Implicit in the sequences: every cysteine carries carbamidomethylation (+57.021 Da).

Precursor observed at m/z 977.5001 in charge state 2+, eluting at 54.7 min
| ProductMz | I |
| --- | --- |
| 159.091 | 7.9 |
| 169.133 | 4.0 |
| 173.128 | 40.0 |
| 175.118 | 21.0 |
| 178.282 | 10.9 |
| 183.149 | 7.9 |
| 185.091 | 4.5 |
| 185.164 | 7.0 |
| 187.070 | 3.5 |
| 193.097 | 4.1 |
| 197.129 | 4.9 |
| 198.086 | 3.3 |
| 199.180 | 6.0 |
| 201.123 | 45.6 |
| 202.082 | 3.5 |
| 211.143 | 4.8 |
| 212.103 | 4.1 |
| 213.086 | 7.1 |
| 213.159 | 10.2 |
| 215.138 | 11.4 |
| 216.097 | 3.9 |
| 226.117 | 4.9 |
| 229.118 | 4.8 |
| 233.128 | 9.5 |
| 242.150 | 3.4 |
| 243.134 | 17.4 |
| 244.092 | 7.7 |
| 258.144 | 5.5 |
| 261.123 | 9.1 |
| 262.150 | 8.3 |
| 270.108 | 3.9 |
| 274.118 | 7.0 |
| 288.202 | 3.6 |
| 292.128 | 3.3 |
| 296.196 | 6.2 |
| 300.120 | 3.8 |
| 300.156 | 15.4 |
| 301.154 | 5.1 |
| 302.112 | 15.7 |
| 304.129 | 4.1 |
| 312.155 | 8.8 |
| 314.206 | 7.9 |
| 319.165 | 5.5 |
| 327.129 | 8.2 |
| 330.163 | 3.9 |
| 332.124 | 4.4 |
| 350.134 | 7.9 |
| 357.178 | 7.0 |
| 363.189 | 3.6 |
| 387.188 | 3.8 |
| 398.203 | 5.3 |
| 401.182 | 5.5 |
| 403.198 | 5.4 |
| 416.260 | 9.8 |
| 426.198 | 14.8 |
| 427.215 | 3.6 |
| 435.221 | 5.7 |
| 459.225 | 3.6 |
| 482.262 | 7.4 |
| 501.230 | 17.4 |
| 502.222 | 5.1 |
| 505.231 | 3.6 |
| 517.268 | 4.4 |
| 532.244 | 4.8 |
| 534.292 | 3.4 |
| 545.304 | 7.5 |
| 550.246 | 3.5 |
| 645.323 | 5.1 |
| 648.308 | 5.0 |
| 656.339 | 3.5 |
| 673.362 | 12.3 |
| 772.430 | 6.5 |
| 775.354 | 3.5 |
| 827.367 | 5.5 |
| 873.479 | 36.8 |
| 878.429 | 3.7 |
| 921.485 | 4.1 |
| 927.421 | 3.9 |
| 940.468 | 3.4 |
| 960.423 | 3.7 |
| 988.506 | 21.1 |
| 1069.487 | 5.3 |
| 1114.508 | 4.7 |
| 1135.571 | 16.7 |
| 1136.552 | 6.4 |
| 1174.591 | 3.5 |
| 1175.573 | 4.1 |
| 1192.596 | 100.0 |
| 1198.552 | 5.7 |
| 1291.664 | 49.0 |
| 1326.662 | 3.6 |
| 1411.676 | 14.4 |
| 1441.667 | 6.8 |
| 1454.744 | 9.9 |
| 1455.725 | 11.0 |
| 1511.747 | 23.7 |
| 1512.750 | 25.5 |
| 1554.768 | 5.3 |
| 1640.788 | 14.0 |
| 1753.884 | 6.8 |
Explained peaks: 175.118 is y1 | 288.202 is y2 | 416.260 is y3 | 545.304 is y4 | 673.362 is y5 | 772.430 is y6 | 873.479 is y7 | 988.506 is y8 | 1135.571 is y9 | 1192.596 is y10 | 1291.664 is y11 | 1511.747 is y13 | 1640.788 is y14 | 1753.884 is y15 | 201.123 is b2 | 314.206 is b3 | 656.339 is y5-17 | 1174.591 is y10-18 | 1175.573 is y10-17 | 296.196 is b3-18 | 482.262 is b5-18 | 645.323 is b6-18 | 173.128 is a2 | 185.164 is int VL-28 | 187.070 is int EG | 213.159 is int VL | 215.138 is int LE-28 | 242.150 is int QI | 243.134 is int LE | 300.156 is int LEG | 332.124 is int EGY-18 | 350.134 is int EGY | 357.178 is int VQE | 1512.750 is y13 13C
Candidates:
  TVLEGYVGFDTVQEQIR, confident, 99%
Monoisotopic mass: 1952.9844 Da
Mass error: +0.7 ppm
Share of listed intensity explained: 59%
Cleavages seen: 14 of 16
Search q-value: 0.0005
Neutral mass: 1952.986 Da
Residues whose order the peaks leave open: T1-V2, G5-Y6

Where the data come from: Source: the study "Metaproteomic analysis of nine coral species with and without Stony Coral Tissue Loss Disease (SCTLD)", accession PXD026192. The sample: organism: Meandrina meandrites; material: coral nubbin (tissue with skeleton). The sample was digested using trypsin. Data were collected on Orbitrap Fusion Lumos.